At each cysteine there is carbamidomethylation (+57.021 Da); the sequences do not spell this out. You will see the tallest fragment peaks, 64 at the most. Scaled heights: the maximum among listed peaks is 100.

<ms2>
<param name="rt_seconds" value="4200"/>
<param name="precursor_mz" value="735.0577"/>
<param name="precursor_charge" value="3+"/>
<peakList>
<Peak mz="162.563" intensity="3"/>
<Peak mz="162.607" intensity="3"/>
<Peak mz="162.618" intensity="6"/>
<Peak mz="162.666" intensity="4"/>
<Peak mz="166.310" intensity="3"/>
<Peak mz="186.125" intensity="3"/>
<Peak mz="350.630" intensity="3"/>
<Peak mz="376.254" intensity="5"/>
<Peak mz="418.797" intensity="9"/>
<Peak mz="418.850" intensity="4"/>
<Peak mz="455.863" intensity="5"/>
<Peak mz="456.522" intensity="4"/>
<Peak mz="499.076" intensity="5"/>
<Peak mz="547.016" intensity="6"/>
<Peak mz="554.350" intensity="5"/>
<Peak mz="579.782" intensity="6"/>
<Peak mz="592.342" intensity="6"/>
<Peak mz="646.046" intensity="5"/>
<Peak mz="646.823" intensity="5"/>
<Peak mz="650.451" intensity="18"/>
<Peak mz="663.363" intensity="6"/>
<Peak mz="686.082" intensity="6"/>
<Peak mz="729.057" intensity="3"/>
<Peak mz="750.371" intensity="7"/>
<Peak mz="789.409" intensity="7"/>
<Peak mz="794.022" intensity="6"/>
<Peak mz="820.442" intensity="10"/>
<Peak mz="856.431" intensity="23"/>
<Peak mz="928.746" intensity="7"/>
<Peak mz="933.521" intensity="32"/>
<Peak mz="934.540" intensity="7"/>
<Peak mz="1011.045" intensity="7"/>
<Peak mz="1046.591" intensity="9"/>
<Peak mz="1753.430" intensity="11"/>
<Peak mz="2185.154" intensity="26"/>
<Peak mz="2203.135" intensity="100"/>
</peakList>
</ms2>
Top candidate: ESGNKEIYVHILDLSETKK
ID confidence: high, 90%
Modified residues: none | Calculated mass: 2202.1532 Da | Precursor error: -0.9 ppm | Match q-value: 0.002 | Observed mass: 2202.151 Da
Peak annotations: y3 = 376.254; y7 = 820.442; y8 = 933.521; y9 = 1046.591; y10++ = 592.342; p-H2O+++ = 729.057

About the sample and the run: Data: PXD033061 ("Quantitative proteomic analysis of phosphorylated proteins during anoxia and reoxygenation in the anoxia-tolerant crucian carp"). The sample under study is from Carassius carassius. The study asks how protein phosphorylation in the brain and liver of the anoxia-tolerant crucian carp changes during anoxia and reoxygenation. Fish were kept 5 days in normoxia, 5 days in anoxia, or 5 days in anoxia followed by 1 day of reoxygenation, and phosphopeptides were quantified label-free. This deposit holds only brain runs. The protease used was trypsin. Data acquired on Q Exactive.